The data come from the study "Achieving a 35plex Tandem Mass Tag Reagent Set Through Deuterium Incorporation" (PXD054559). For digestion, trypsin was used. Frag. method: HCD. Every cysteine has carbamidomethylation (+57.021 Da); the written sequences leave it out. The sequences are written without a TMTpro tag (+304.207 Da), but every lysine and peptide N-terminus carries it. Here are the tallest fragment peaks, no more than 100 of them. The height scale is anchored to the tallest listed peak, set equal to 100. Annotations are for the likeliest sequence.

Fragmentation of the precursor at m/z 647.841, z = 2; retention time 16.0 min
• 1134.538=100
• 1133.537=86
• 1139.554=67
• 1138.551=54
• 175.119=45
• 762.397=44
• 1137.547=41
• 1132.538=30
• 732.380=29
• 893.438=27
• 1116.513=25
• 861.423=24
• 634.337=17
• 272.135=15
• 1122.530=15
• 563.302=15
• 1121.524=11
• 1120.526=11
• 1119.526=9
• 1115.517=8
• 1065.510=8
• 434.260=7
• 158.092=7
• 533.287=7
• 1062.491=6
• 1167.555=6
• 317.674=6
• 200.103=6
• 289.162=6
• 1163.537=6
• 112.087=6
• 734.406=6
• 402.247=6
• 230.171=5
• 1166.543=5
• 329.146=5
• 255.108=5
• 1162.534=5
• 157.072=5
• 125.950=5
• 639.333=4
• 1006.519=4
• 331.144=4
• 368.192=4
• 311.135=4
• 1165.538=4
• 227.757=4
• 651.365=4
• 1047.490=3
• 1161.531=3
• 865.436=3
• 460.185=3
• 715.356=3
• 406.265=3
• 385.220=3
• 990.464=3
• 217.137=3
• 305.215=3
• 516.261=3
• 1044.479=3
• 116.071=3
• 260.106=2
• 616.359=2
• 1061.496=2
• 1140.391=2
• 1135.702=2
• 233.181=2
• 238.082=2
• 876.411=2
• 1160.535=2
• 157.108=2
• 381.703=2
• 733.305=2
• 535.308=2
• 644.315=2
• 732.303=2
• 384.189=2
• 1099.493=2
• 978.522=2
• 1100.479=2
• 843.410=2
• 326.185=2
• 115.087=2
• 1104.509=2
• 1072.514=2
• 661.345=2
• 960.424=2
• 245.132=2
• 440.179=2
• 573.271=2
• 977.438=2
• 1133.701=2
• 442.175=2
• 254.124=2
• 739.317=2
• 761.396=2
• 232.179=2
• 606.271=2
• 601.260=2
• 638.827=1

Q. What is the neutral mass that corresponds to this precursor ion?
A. First m/z − 1.00728, then × 2: 1293.667 Da.

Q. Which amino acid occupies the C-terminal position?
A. It is arginine (R).

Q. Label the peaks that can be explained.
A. y1 +R = 175.119; y2 +N = 289.162; y3 +I = 402.247; y4 +M = 533.287; y5 +Q = 661.345; y6 +A = 732.380; y7 +E = 861.423; b1 +E = 434.260; b2 +E = 563.302; b3 +A = 634.337; b4 +Q = 762.397; b5 +M = 893.438; b6 +I = 1006.519; y1-H2O = 157.108; y1-NH3 = 158.092; y2-NH3 = 272.135; y3-NH3 = 385.220; y4-NH3 = 516.261; y5-NH3 = 644.315; y6-NH3 = 715.356; y7-H2O = 843.410; b5-NH3 = 876.411; a1 = 406.265; a2 = 535.308; a4 = 734.406; a6 = 978.522; precursor-NH3++ = 639.333; int(EAQ-H2O) = 311.135; int(EAQ) = 329.146; int(AQM) = 331.144; int(EAQM) = 460.185; Imm-R-NH3 = 112.087; tag ion = 305.215

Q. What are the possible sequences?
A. EEAQMINR
Estimated probability: 0.99

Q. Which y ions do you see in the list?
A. y1, y2, y3, y4, y5, y6 and y7.

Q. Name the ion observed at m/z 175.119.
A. m/z: 175.119 | Ion: y1 | Description: the last residue (R), charge 1+

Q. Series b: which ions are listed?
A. b1, b2, b3, b4, b5 and b6.

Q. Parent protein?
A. Ankyrin repeat and SOCS box protein 6 (ASB6, Q9NWX5), residues 230 to 237.